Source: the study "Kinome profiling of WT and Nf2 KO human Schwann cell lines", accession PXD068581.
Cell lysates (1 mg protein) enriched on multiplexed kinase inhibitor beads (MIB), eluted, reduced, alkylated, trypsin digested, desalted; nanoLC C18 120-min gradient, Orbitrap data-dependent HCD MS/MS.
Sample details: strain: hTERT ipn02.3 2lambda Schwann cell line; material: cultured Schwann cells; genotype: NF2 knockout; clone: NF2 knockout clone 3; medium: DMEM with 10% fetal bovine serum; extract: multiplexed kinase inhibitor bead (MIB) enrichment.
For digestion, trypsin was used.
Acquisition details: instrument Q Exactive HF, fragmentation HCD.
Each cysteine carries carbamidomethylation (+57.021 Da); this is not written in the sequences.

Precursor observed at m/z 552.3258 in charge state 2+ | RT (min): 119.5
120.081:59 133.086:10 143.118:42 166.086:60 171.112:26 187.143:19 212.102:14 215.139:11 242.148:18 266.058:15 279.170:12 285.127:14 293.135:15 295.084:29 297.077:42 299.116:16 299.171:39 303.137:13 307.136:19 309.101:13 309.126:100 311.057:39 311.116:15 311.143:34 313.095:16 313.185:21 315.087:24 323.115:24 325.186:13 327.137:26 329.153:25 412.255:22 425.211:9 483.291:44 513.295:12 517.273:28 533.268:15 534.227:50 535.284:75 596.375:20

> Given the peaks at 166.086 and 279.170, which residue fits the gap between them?
The difference is 113.084, which corresponds to leucine or isoleucine (L/I), residue mass 113.084.

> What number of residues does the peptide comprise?
It contains 10 residues.

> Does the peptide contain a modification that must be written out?
The answer is no.

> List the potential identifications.
#1 AVQLAIQTLF	very high

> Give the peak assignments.
166.086: y1
279.170: y2
171.112: b2
299.171: b3
412.255: b4
483.291: b5
596.375: b6
143.118: a2
313.185: internal-QLA
120.081: imm(F)

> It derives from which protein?
Mitogen-activated protein kinase kinase kinase 20 (MAP3K20, Q9NYL2), residues 545 to 554.

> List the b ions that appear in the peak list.
b2, b3, b4, b5 and b6.